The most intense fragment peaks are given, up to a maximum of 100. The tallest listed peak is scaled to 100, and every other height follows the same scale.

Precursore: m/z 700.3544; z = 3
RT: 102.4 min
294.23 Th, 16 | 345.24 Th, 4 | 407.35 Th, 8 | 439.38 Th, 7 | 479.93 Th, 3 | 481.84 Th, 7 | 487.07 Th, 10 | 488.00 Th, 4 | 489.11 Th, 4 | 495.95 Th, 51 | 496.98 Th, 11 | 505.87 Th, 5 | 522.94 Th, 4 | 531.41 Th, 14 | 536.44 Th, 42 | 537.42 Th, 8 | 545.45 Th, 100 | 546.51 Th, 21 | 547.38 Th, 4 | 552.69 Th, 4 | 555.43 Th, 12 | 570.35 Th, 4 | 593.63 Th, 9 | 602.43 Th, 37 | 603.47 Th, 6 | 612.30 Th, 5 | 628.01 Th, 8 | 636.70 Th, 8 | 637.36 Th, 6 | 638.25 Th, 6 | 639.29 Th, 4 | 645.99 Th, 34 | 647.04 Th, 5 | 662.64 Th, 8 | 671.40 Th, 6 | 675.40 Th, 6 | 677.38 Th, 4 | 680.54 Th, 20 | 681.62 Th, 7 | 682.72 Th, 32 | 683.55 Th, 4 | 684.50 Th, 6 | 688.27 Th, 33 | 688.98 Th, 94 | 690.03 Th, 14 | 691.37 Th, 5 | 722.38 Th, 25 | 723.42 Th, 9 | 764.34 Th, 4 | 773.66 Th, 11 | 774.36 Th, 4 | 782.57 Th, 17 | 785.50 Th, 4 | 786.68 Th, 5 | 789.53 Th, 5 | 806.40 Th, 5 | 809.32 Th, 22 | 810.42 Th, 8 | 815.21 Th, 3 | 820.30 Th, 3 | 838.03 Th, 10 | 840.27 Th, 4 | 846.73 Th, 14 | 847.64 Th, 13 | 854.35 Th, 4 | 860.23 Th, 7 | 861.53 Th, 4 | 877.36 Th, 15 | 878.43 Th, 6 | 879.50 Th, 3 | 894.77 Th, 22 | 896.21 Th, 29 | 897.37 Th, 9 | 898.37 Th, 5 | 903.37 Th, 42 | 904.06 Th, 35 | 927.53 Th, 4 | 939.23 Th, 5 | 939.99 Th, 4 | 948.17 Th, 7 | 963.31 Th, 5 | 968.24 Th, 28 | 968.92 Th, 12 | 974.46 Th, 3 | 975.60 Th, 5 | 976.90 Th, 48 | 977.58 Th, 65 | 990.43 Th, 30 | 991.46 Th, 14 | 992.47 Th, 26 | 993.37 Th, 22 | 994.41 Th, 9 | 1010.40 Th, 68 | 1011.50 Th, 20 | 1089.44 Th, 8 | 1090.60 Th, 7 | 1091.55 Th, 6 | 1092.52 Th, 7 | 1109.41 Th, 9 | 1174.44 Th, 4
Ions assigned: y2 +FK 294.23, y5 +WEL 722.38, y6 +S 809.32, y8 +NS 1010.40, y9 +V 1109.41, y9^2 555.43, b6 677.38, b7 +E 806.40, b8 +A 877.36, b9 +L 990.43, b9^2 495.95, b10 +V 1089.44, b10^2 545.45, b11^2 +N 602.43, b12^2 +S 645.99, b13^2 +S 688.98, b14^2 +W 782.57, b15^2 +E 846.73, b16^2 +L 903.37, b17^2 +F 976.90, y8-H2O 992.47, b15-H2O^2 838.03, y4 or b10-H2O^2 536.44, y5 isotope 723.42, y6 isotope 810.42, b9 isotope 991.46, y8 isotope 1011.50, b10 isotope 1090.60
Match: GFTDKQEALVNSSWELFK
Probability: 99%
Modified residues: none
Chemical formula: C96H143N23O30
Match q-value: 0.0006
Precursor neutral mass: 2098.041 Da
Residues whose order the peaks leave open: G1-Q6

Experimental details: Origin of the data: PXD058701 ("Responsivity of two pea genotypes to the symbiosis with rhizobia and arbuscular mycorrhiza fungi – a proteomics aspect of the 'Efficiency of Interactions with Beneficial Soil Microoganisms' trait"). The material is from Lathyrus oleraceus. Sample conditions: strain: k-3358 (low responsive); material: root; treatment: Rhizobium leguminosarum bv. viciae RCAM 1026 + arbuscular mycorrhizal fungi; time: 4 weeks growth; medium: non-sterile soil. The sample was digested using trypsin. MS instrument: LTQ Orbitrap | fragmentation: CID. Fragment masses are of low resolution, good to about 0.5 m/z.